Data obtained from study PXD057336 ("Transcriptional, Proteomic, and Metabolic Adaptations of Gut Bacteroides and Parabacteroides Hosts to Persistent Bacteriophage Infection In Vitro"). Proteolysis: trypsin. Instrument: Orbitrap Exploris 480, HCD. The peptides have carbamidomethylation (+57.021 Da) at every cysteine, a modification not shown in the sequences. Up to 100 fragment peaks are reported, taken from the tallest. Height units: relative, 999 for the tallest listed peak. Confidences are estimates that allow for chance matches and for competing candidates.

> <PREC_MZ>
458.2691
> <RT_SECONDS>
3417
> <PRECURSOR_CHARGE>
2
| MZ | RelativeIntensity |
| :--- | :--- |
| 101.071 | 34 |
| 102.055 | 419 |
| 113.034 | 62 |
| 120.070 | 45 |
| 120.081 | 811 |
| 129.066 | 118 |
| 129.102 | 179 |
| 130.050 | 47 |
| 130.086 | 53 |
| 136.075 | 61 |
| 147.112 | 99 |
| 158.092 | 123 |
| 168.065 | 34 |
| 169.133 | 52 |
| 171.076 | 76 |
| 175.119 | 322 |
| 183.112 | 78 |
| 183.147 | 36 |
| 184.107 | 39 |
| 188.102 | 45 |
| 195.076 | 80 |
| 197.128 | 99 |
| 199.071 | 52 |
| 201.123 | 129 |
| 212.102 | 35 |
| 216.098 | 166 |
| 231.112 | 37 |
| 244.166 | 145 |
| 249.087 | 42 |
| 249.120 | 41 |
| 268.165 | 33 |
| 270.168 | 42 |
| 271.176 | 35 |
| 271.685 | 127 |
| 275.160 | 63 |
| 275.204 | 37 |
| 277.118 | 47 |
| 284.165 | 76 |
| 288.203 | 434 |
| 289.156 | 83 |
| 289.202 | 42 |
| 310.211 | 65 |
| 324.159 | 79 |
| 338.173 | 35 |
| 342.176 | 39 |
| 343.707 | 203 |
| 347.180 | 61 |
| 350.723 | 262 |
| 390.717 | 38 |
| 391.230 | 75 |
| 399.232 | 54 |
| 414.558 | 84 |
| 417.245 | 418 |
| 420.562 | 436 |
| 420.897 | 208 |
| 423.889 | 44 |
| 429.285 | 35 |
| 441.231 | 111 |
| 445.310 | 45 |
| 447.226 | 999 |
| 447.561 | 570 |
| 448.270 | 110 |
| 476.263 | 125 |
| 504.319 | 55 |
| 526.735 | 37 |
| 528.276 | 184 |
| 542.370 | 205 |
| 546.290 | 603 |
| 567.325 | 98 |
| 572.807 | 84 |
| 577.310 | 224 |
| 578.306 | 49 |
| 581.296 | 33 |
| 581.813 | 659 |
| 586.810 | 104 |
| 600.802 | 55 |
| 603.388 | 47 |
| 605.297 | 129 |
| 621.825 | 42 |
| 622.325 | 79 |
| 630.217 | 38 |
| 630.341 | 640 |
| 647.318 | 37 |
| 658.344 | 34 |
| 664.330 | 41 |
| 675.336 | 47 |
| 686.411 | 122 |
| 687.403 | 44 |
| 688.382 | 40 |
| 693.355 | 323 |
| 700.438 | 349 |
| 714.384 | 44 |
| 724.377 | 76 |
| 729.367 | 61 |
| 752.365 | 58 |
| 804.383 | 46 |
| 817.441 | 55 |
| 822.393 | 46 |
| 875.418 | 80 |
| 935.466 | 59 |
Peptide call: TNPVLFPK
Estimated confidence: 99%
Error: +1.2 ppm
Intensity explained: 18%
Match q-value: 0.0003
Source protein: TonB-dependent receptor (DWX27_11935, A0AAQ0LNI3)
Location: 420-427
Taxon: Bacteroides intestinalis
Neutral mass: 914.524 Da
Order not shown by the fragments: T1-N2
Assignments: 147.112 = y(1) | 244.166 = y(2) | 391.230 = y(3) | 504.319 = y(4) | 603.388 = y(5) | 700.438 = y(6) | 350.723 = y(6)^2 | 216.098 = b(2) | 129.102 = y(1)-18 | 130.086 = y(1)-17 | 399.232 = y(7)-17^2 | 199.071 = b(2)-17 | 188.102 = a(2) | 120.081 = F immonium